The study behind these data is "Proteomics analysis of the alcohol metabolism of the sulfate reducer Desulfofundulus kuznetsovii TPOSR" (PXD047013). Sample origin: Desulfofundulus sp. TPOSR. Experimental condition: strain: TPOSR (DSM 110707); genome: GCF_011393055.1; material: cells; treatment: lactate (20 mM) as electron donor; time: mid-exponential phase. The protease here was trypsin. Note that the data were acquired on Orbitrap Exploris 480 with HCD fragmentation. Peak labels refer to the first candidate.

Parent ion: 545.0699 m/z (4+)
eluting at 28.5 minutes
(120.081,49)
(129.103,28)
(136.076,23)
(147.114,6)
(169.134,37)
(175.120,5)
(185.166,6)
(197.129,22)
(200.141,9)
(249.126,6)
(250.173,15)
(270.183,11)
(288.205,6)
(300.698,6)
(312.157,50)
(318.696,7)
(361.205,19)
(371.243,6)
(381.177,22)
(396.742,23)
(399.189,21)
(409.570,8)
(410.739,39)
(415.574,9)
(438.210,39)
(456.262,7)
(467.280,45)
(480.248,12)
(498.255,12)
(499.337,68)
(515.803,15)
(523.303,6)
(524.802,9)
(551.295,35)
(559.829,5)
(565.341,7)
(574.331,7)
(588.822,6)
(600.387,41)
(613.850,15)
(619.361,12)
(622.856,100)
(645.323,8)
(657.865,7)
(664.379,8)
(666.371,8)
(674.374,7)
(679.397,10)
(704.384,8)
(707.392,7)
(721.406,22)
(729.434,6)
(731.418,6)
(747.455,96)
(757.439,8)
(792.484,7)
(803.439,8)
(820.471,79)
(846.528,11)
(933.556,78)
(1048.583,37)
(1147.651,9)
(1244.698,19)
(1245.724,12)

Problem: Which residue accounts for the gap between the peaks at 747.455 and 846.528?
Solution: The separation is 99.073, consistent with valine (V) at residue mass 99.068.

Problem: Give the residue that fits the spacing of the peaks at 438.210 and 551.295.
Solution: Peak-to-peak difference 113.085; matches leucine or isoleucine (L/I), residue mass 113.084.

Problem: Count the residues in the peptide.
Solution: Length: 20 residues.

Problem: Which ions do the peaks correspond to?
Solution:
147.114 → y(1)
499.337 → y(4)
250.173 → y(4)++
600.387 → y(5)
300.698 → y(5)++
747.455 → y(6)
846.528 → y(7)
1048.583 → y(9)
524.802 → y(9)++
1147.651 → y(10)
574.331 → y(10)++
679.397 → y(12)++
757.439 → y(14)++
438.210 → b(4)
551.295 → b(5)
664.379 → b(6)
721.406 → b(7)
361.205 → b(7)++
820.471 → b(8)
410.739 → b(8)++
933.556 → b(9)
467.280 → b(9)++
515.803 → b(10)++
565.341 → b(11)++
1244.698 → b(12)
622.856 → b(12)++
415.574 → b(12)+++
666.371 → b(13)++
129.103 → y(1)-H2O
729.434 → y(6)-H2O
704.384 → b(7)-NH3
803.439 → b(8)-NH3
613.850 → b(12)-H2O++
657.865 → b(13)-NH3++
707.392 → b(14)-NH3++
523.303 → a(5)
169.134 → internal PV-CO
197.129 → internal PV
249.126 → internal FT
270.183 → internal IGV
312.157 → internal PVD
399.189 → internal PVDS
498.255 → internal PVDSV
645.323 → internal PVDSVF
120.081 → immonium F

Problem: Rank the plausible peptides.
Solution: KGDHIIGVIPVDSVFTPVRK
Chance of being right: 0.99

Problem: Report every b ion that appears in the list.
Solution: b4, b5, b6, b7, b8, b9, b10, b11, b12 and b13.

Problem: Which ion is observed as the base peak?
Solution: The peak at m/z 622.856 is assigned to b(12)++, which represents the first 12 residues (KGDHIIGVIPVD), charge 2+.